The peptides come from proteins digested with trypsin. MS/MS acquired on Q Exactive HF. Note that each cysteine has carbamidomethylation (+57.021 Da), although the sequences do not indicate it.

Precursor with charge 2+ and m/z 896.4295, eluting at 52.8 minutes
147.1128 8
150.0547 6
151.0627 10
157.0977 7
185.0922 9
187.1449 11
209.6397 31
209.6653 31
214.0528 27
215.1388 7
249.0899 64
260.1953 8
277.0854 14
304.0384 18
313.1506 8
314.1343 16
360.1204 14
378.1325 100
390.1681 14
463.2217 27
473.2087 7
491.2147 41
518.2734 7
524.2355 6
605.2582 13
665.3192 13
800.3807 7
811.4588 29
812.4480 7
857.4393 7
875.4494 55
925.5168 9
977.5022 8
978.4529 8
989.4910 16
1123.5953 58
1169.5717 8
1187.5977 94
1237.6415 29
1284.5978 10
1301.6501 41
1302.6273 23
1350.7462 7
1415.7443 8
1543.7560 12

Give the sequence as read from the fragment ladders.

Given a precursor m/z of 896.4295 and a charge of 2+, the neutral mass equals 1790.844 Da.

Take water plus a proton (19.018) as the start and read the y series from the C-terminus:
y1 147.1128: +128.0950 = K
y2 260.1953: +113.0825 = L/I
y4 518.2734: +258.0781 = perhaps E + E
y5 665.3192: +147.0458 = M(+15.99)
y7 875.4494: +210.1302 = a gap that fits L/I + P (order open)
y8 989.4910: +114.0416 = N
y10 1187.5977: +198.1067 = a gap that fits P + T (order open)
y11 1301.6501: +114.0524 = N
Taking the last y ion from MH+ leaves 490.20 = a gap that this step does not resolve

The b series goes from the N-terminus, and its starting value is a proton (1.007):
b2 249.0899: +248.0826 = a gap that fits M(+15.99) + T (order open)
b3 378.1325: +129.0426 = E
b4 491.2147: +113.0822 = L/I
b5 605.2582: +114.0435 = N

Reading, N- to C-terminus: {248.0826}ELN{198.1067}N{210.1302}M[Oxidation]{258.0781}LK (unresolved stretches are given as masses). I and L are not distinguished.

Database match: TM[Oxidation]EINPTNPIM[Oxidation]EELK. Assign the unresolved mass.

The gap of 248.0826 is TM[Oxidation], calculated 248.083.
The gap of 198.1067 is PT, calculated 198.100.
The gap of 210.1302 is PI, calculated 210.137.
The gap of 258.0781 is EE, calculated 258.085.
The peptide's calculated mass is 1790.843 Da.

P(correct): 99%
Interpreted peaks: 147.1128 [y1]; 260.1953 [y2]; 518.2734 [y4]; 665.3192 [y5]; 875.4494 [y7]; 989.4910 [y8]; 1187.5977 [y10]; 1301.6501 [y11]; 1543.7560 [y13]; 249.0899 [b2]; 378.1325 [b3]; 491.2147 [b4]; 605.2582 [b5]; 811.4588 [y7-CH4SO]; 857.4393 [y7-H2O]; 1123.5953 [y10-CH4SO]; 1169.5717 [y10-H2O]; 1237.6415 [y11-CH4SO]; 1284.5978 [y11-NH3]; 185.0922 [b2-CH4SO]; 314.1343 [b3-CH4SO]; 360.1204 [b3-H2O]; 473.2087 [b4-H2O]; 463.2217 [a4]; 277.0854 [internal M[Oxidation]E]; 313.1506 [internal NPT]; 390.1681 [internal M[Oxidation]EI]